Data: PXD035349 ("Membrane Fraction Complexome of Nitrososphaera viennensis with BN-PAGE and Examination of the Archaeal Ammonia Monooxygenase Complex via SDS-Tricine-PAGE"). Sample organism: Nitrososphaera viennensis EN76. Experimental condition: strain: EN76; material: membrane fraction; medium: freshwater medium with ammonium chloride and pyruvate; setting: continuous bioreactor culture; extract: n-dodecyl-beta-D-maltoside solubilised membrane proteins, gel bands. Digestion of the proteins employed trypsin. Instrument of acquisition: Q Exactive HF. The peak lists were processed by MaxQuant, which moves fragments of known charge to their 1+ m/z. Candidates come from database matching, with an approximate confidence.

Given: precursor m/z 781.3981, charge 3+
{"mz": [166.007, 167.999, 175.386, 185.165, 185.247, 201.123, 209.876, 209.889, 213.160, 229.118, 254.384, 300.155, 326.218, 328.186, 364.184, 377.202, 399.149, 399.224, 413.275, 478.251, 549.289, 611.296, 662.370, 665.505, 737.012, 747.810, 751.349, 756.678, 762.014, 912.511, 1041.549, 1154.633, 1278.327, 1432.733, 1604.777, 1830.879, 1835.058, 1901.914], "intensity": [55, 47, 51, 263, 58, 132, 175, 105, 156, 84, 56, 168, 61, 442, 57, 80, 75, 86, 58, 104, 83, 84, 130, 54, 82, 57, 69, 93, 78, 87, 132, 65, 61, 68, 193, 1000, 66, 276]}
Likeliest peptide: LVDIAPEGDYDIEHIIATTEK 0.99
Chemical formula: C104H164N24O37; Error: +1.5 ppm; Explained intensity: 73%; Order not fixed by the main ion series: L1-V2, P6-E7, G8-D9, Y10-D11, H14-I15, T19-K21
Labelled peaks: y16 at 1830.879, b3 at 328.186, y17 at 1901.914, a2 at 185.165, y14 at 1604.777, int(DIA) at 300.155, b2 at 213.160, y9 at 1041.549, int(DI-CO) at 201.123, y6 at 662.370, y4 at 478.251, y8 at 912.511, int(VDIA) at 399.224, int(DI) at 229.118, y5 at 549.289, y3 at 377.202, int(PEGD) at 399.149, y12 at 1432.733, y10 at 1154.633